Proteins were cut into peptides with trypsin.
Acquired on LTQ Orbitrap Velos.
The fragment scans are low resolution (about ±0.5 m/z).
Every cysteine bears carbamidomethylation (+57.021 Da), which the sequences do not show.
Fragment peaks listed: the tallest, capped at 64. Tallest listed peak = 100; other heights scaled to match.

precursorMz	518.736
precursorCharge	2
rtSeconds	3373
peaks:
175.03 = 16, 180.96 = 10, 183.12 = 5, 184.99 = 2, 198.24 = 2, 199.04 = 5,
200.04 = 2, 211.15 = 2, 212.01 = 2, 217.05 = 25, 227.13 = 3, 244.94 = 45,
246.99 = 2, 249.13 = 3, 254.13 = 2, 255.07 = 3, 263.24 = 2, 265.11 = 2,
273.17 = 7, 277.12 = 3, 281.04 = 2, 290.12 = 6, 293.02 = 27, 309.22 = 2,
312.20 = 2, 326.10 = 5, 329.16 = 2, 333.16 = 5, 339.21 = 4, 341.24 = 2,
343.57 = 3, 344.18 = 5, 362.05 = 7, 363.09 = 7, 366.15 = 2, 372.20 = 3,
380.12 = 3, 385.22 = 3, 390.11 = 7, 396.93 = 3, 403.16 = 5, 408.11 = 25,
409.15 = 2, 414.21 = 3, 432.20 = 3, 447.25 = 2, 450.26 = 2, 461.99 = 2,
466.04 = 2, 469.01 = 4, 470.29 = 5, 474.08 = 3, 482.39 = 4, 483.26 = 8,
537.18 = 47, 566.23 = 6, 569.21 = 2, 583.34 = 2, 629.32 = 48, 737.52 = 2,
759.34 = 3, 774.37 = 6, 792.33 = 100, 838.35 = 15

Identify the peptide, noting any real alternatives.
DEYEPIDR
Estimated probability: 0.99
Alternatives: n/a

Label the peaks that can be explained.
175.03 y1, 290.12 y2, 403.16 y3, 629.32 y5, 792.33 y6, 244.94 b2, 408.11 b3, 537.18 b4, 273.17 y2-NH3, 385.22 y3-H2O, 483.26 y4-NH3, 774.37 y6-H2O, 390.11 b3-H2O, 217.05 a2, 380.12 a3, 409.15 b3+i

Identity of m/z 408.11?
m/z 408.11 is identified as b3, representing the first 3 residues (DEY), charge 1+.